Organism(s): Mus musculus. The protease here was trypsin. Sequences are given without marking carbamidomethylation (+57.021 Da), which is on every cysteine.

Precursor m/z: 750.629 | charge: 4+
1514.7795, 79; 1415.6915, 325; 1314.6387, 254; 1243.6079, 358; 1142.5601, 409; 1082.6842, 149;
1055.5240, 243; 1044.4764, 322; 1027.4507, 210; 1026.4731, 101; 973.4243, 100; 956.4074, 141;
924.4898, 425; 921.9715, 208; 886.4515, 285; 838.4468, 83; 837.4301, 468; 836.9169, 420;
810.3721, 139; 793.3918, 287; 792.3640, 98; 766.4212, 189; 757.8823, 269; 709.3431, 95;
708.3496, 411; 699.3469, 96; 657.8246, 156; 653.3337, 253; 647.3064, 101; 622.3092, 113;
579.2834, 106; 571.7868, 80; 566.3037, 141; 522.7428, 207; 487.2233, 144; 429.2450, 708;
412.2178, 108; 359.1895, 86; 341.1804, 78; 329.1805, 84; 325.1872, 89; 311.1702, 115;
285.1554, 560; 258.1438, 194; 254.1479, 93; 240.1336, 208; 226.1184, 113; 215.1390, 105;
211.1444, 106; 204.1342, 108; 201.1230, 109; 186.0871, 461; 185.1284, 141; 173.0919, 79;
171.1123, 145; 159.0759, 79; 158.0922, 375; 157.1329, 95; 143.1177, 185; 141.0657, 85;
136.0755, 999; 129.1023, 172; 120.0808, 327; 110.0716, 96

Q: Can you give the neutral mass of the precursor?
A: It is 2998.487 Da, since (m/z − 1.00728) × 4 gives that value.

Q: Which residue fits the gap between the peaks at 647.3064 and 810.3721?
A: Peak-to-peak difference 163.0657; matches tyrosine (Y), residue mass 163.0633.

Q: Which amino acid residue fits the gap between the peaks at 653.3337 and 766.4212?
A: For a gap of 113.0875, the match is leucine or isoleucine (L/I), with residue mass 113.0841.

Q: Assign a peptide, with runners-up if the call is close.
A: NAVFNTYYALAVSAVTATSMSALSHPQGK
Certainty: 0.99
Other candidates: none close

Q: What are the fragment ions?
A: imm(Y) 136.0755, y4 429.2450, b3 285.1554, b2 186.0871, y9 924.4898, y17^2 836.9169, y14^2 708.3496, y11 1142.5601, a2 158.0922, y12 1243.6079, imm(F) 120.0808, y14 1415.6915, b9 1044.4764, y18^2 886.4515, y15^2 757.8823, y13 1314.6387, y6 653.3337, y10 1055.5240, b9-NH3 1027.4507, y19^2 921.9715, int. AVS-H2O 240.1336, int. AVS 258.1438, y7 766.4212, int. AV-CO 143.1177, y1-H2O 129.1023, y13^2 657.8246, int. AV 171.1123, y5 566.3037, b8-NH3 956.4074, int. AL 185.1284, b7 810.3721, y12^2 622.3092, int. PQ 226.1184, int. VT 201.1230, y2 204.1342, y4-NH3 412.2178, b6 647.3064, b9-H2O 1026.4731, b7-H2O 792.3640, y14-H2O^2 699.3469, imm(H) 110.0716, int. AL-CO 157.1329, int. SAVT 359.1895, int. SA-H2O 141.0657, int. AVSA 329.1805, y11^2 571.7868, int. SA 159.0759, int. TA 173.0919